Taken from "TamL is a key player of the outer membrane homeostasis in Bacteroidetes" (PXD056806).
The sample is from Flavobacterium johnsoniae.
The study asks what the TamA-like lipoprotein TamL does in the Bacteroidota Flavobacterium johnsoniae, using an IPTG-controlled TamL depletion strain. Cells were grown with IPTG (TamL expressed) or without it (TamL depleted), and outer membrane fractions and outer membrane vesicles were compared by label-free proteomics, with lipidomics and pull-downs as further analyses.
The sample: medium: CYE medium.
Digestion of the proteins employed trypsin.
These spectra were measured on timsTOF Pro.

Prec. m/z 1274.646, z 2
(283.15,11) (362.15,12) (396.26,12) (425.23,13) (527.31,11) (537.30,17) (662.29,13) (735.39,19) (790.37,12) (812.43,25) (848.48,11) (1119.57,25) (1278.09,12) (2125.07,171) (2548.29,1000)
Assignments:
537.30  y4
812.43  y6
2125.07  y19
1119.57  y20^2+
283.15  a2
2548.29  p
Peptide call: YFLPVGGIIQNSNADFFQYNLK (tentative)
Measured neutral mass: 2547.277 Da